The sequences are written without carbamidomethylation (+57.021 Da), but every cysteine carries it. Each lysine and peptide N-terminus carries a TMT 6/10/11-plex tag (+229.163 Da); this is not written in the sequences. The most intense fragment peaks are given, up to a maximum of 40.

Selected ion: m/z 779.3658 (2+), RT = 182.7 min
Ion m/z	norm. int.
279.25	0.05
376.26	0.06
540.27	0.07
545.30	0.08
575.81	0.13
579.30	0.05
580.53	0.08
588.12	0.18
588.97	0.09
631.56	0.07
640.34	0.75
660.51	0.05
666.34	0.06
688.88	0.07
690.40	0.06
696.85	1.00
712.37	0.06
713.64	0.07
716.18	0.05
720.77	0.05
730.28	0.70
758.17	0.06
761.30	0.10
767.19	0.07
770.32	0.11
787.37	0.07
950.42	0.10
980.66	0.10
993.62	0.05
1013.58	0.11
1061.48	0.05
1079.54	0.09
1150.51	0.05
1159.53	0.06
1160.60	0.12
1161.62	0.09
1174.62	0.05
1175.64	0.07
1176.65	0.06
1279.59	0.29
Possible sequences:
1. NEGEGAYEAELF: highly likely
Monoisotopic mass: 1556.7198 Da | Intensity explained: 14% | Backbone bonds with an ion: 6 of 11 | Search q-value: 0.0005 | Observed mass: 1556.717 Da
Annotation: 1279.59 (b(10)+), 950.42 (b(7)+), 1079.54 (b(8)+), 787.37 (b(6)+), 1150.51 (b(9)+), 1061.48 (b(8)-H2O+), 279.25 (y(2)+), 716.18 (b(5)+)

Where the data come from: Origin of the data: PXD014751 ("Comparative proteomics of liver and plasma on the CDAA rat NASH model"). The sample is from Rattus norvegicus. Sample details: strain: Han Wistar (RjHan:WI); time: 12 weeks on diet; diet: CDAA and CSAA animals mixed in one TMT plex. Proteolysis: trypsin. Instrument: Orbitrap Fusion Lumos, CID. Fragment tolerance: 0.5 m/z.